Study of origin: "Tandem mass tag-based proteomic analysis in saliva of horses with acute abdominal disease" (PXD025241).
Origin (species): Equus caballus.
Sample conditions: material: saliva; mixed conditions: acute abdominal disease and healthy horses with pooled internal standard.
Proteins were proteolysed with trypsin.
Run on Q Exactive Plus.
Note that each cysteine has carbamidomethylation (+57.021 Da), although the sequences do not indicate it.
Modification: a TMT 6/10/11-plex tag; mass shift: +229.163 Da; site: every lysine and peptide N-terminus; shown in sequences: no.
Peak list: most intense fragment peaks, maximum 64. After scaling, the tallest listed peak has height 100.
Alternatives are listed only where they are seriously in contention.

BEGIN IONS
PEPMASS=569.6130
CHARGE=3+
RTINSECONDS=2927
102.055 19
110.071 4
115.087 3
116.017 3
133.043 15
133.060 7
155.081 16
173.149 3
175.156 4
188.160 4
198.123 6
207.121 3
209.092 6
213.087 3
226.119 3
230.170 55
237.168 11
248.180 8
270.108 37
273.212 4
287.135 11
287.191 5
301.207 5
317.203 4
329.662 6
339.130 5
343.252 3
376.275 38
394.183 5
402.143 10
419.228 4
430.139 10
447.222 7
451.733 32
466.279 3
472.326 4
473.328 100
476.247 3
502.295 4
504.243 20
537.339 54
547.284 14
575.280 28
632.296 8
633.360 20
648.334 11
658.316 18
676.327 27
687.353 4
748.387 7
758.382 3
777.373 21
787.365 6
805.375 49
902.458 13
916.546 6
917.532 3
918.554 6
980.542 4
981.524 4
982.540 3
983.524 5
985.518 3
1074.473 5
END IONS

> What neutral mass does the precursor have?
In daltons, 1705.817, from (m/z − 1.00728) × 3.

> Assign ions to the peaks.
473.328 → y2+
230.170 → tag ion
805.375 → b6+
376.275 → y1+
270.108 → internal-PGD
451.733 → y6++
575.280 → b4+
676.327 → b5+
777.373 → a6+
504.243 → b3+
633.360 → y3+
102.055 → immonium E
658.316 → b5-H2O+
155.081 → internal-PG
133.043 → immonium C(cam)
547.284 → a4+
902.458 → y6+
237.168 → y2++
648.334 → a5+
430.139 → internal-PGDC
447.222 → b2+
748.387 → y4+
787.365 → b6-H2O+
1074.473 → b9+
287.191 → b1+
419.228 → a2+
476.247 → a3+

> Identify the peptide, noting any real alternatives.
GCGATEPGDCPK
P(correct): 99%